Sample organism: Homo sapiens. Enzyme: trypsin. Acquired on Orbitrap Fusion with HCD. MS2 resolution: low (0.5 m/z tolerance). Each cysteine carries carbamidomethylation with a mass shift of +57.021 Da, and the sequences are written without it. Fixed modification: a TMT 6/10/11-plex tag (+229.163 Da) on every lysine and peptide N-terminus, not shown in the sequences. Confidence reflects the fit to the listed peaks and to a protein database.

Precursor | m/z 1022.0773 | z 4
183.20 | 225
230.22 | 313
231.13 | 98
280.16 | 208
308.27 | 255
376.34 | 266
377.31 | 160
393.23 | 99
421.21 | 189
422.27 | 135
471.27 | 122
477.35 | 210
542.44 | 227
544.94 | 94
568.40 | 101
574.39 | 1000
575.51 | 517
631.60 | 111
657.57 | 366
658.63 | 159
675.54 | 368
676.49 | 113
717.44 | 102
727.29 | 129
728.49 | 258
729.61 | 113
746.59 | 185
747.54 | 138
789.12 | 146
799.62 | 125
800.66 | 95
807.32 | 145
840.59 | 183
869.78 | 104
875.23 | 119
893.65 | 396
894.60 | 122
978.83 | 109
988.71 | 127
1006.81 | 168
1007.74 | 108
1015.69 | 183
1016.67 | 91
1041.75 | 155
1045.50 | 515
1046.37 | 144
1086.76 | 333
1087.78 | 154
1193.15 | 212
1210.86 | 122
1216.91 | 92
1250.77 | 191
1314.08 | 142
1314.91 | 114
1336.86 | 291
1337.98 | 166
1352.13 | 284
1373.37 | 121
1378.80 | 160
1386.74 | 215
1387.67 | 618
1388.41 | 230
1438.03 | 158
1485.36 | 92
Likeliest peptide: LAGAWASEAYSPQGLKPVVSTEAPPIIFATPTK
Certainty: confident
Modifications: only the fixed ones | Chemical formula: C182[13C]12H305N40[15N]3O52 | Monoisotopic mass: 4084.2857 Da | Mass error: -1.4 ppm | Bonds covered: 17 of 32 | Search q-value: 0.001 | From protein: Cytochrome c oxidase subunit 7A2-like, mitochondrial (COX7A2L, O14548) | Protein positions: 12-44 | Species: Homo sapiens | Precursor neutral mass: 4084.280 Da | Order not fixed by the main ion series: L1-G3, S7-E8, Y10-S11, P12-K16, P17-A23, P25-I26
Assigned peaks:
183.20 | 225 (none)
230.22 | 313 (none)
231.13 | 98 (none)
280.16 | 208 (none)
308.27 | 255 (none)
376.34 | 266 (y1)
377.31 | 160 (none)
393.23 | 99 (none)
421.21 | 189 (none)
422.27 | 135 (none)
471.27 | 122 (b3)
477.35 | 210 (y2)
542.44 | 227 (b4)
544.94 | 94 (none)
568.40 | 101 (none)
574.39 | 1000 (y3)
575.51 | 517 (none)
631.60 | 111 (none)
657.57 | 366 (y10++)
658.63 | 159 (none)
675.54 | 368 (y4)
676.49 | 113 (y4 isotope)
717.44 | 102 (none)
727.29 | 129 (none)
728.49 | 258 (b5)
729.61 | 113 (b5 isotope)
746.59 | 185 (y5)
747.54 | 138 (none)
789.12 | 146 (none)
799.62 | 125 (b6)
800.66 | 95 (none)
807.32 | 145 (none)
840.59 | 183 (none)
869.78 | 104 (none)
875.23 | 119 (none)
893.65 | 396 (y6)
894.60 | 122 (y6 isotope)
978.83 | 109 (none)
988.71 | 127 (y7-H2O)
1006.81 | 168 (y7)
1007.74 | 108 (y7 isotope)
1015.69 | 183 (b8)
1016.67 | 91 (b8 isotope)
1041.75 | 155 (none)
1045.50 | 515 (b16++)
1046.37 | 144 (none)
1086.76 | 333 (b9)
1087.78 | 154 (b9 isotope)
1193.15 | 212 (none)
1210.86 | 122 (none)
1216.91 | 92 (y9)
1250.77 | 191 (none)
1314.08 | 142 (none)
1314.91 | 114 (none)
1336.86 | 291 (b11)
1337.98 | 166 (b11 isotope)
1352.13 | 284 (none)
1373.37 | 121 (none)
1378.80 | 160 (none)
1386.74 | 215 (b23++)
1387.67 | 618 (none)
1388.41 | 230 (none)
1438.03 | 158 (none)
1485.36 | 92 (none)